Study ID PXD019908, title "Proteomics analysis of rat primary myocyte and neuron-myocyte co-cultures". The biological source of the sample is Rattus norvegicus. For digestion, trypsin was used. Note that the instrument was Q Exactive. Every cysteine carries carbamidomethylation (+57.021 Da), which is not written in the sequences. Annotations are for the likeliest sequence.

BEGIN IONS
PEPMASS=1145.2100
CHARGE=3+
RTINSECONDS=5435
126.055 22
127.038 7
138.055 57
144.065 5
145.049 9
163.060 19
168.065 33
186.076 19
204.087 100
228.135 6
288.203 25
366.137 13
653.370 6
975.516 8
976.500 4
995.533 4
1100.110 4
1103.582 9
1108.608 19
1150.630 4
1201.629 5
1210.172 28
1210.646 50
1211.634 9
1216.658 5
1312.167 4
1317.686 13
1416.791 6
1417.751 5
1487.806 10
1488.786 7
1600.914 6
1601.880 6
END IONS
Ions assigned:
y2	288.20
y5	653.37
y9	975.52
y10	1103.58
y11	1216.66
y12	1317.69
y13	1416.79
y14	1487.81
y15	1600.91
b2	228.14
HexNAc fragment oxonium	138.06
HexNAc fragment oxonium	144.07
HexNAc-2H2O oxonium	168.07
HexNAc-H2O oxonium	186.08
HexNAc oxonium	204.09
HexHexNAc oxonium	366.14
Y0 2+	1108.61
Y1 2+	1210.17
Possible peptides: {"NLSTSIIAVTIQGGAHHLDLR plus an N-glycan near 1216 Da; its composition is open, taking the precursor as the M+1 isotope peak": "fairly confident, 90%"}